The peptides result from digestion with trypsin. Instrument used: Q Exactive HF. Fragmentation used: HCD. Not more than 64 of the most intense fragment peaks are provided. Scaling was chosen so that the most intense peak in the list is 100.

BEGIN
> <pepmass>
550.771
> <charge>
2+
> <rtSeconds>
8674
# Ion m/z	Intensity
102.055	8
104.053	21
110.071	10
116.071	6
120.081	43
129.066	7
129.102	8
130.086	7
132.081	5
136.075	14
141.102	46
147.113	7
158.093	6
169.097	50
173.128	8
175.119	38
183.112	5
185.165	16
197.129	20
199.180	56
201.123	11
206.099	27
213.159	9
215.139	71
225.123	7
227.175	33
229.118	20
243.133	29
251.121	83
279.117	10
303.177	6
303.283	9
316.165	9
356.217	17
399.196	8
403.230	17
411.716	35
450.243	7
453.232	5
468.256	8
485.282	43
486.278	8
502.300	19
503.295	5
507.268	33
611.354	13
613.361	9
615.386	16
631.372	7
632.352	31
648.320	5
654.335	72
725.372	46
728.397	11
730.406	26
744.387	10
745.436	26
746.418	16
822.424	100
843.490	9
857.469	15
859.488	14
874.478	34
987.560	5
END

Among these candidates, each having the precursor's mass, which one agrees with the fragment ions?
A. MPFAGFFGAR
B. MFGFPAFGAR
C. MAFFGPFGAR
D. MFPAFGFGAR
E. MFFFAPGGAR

Answer: D, MFPAFGFGAR. Counting the matched b and y ions gives 5 for A, 6 for B, 3 for C, 9 for D and 5 for E.

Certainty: firm, 99%
Identified fragments:
104.053	imm. M
120.081	imm. F
158.093	y1-NH3
175.119	y1
251.121	a2
279.117	b2
303.177	y3
316.165	int(FPA)
411.716	y8(2+)
450.243	y4
507.268	y5
654.335	y6
725.372	y7
822.424	y8
Apparently also in the isolation window: LLELFPVNR, 2+, precursor 550.83. Ions: b2 227.175, b3 356.217, y4 485.282, y5 632.352, y6 745.436, y7 874.478, y8 987.560